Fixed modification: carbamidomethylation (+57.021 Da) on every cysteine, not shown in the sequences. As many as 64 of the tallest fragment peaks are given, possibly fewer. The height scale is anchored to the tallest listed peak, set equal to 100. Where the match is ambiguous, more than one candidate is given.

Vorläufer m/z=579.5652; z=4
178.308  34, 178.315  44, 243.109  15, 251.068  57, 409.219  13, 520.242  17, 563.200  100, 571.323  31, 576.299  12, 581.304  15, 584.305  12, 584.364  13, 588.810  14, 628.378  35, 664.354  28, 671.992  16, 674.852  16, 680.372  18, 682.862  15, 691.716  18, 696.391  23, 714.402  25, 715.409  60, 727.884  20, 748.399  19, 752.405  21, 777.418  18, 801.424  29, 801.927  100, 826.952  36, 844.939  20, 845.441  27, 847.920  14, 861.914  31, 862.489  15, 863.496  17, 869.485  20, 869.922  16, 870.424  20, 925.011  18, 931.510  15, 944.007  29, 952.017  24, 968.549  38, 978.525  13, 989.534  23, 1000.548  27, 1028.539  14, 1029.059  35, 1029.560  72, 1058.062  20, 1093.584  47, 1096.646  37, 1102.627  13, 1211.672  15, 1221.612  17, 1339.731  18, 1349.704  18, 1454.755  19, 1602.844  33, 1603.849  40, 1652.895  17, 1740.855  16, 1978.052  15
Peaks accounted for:
581.304 y5
680.372 y6 +V
682.862 y12^2+
952.017 y18^2+
691.716 y20^3+ +GL
664.354 z6
862.489 z8 +VV
674.852 z12^2+
801.424 z15^2+ +GPV
844.939 z16^2+ +S
944.007 z18^2+ +VV
1000.548 z19^2+ +L
1029.059 z20^2+ +G
243.109 b2 +NQ
628.378 c6
715.409 c7 +S
869.485 c9 +GP
968.549 c10 +V
1096.646 c11 +K
1211.672 c12 +D
1339.731 c13 +Q
1454.755 c14 +D
727.884 c14^2+
777.418 c15^2+ +V
1652.895 c16 +V
826.952 c16^2+
925.011 c18^2+ +VP
1978.052 c19 +E
989.534 c19^2+
1058.062 c20^2+ +H
1093.584 c21^2+ +A
863.496 z8+H
978.525 z9+H
1221.612 z11+H
1349.704 z12+H
1602.844 z15+H
714.402 c7-H
845.441 z16^2+ isotope
1029.560 z20^2+ isotope
1603.849 z15+H isotope
Ranked matches:
- NQGLVVSGPVKDQDVVVPEHAK, secure
Modified residues: none
Calculated monoisotopic mass: 2314.2281 Da
Matched intensity: 61%
Bonds covered: 18 of 21
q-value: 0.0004

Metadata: Source species: Homo sapiens. Sample conditions: material: frontal cortex; clinical group: Alzheimer disease; extract: sarkosyl-insoluble Tau fraction. Proteins were cut into peptides with trypsin. The measurements used Orbitrap Fusion Lumos as the mass spectrometer and EThcD for fragmentation.